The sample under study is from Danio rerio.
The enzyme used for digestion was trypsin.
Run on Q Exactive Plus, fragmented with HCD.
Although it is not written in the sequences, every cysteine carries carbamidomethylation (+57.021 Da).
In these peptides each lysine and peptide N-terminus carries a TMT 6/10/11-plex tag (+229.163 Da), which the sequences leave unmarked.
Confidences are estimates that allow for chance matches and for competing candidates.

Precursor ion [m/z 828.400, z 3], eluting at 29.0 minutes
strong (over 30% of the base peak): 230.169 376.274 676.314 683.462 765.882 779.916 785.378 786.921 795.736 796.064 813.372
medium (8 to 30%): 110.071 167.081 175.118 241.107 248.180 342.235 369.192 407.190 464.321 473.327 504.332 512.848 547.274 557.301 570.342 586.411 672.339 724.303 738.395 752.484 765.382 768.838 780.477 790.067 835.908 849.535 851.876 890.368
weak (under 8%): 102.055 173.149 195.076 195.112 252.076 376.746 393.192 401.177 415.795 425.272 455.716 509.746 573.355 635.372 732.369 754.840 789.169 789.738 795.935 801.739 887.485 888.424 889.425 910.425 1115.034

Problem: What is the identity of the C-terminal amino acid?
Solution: K, lysine.

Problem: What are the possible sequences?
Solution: GMEEHPPPSACNPS[Phospho]PPLK (99%)

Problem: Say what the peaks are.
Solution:
376.274 y_1
586.411 y_3
683.462 y_4
342.235 y_4^2
835.908 y_13^2
547.274 b_3
676.314 b_4
813.372 b_5
407.190 b_5^2
910.425 b_6
455.716 b_6^2
768.838 b_12^2
752.484 y_5-H3PO4
376.746 y_5-H3PO4^2
849.535 y_6-H3PO4
425.272 y_6-H3PO4^2
738.395 y_12-H3PO4^2
786.921 y_13-H3PO4^2
851.876 b_14-H3PO4^2
785.378 a_5
795.736 parent-H3PO4^3
195.112 internal-PP
102.055 imm E
110.071 imm H
230.169 tag ion
796.064 parent-H3PO4^3 M+1

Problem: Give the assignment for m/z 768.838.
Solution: The ion b_12^2 gives the peak at m/z 768.838; it corresponds to the first 12 residues (GMEEHPPPSACN), charge 2+.

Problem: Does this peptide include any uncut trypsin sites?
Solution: No missed sites.

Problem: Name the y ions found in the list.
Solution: y1, y3, y4 and y13.